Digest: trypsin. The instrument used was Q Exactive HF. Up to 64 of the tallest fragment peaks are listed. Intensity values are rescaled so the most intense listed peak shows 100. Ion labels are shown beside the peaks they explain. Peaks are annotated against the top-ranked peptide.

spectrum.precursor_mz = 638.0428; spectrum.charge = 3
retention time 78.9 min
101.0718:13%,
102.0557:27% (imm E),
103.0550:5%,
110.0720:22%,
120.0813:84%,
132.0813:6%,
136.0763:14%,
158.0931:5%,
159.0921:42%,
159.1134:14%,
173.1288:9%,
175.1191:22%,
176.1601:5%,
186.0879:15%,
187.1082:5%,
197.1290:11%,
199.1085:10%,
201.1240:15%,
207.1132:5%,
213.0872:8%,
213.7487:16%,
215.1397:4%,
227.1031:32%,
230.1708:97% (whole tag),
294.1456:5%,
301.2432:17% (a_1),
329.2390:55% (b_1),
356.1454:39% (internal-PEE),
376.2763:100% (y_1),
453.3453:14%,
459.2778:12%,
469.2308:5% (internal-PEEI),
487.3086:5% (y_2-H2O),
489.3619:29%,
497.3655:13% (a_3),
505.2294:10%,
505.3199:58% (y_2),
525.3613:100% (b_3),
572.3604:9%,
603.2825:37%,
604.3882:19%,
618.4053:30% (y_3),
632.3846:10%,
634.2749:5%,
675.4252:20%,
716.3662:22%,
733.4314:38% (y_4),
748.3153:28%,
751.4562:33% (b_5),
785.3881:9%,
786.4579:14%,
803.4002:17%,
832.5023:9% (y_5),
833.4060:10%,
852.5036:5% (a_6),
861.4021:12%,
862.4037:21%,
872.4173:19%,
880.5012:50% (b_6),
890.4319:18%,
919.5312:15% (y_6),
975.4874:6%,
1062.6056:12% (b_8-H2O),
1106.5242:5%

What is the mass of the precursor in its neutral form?
M = (m/z − 1.00728) × 3 = 1911.107 Da.

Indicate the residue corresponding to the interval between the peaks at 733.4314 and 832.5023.
Between the peaks lies a gap of 99.0709, matching valine (V), for which the residue mass is 99.0684.

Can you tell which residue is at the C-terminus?
That is lysine (K).

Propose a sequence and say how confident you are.
[TMT6plex]-VPVPEEISVDLEK[TMT6plex]
P(correct): 0.99
Lower-ranked matches: none
Looks chimeric with: [TMT6plex]-EEDLSSFSIADLK[TMT6plex] (3+), giving 489.36: y_2; 603.28: b_3; 604.39: y_3; 675.43: y_4; 716.37: b_4; 803.40: b_5; 890.43: b_6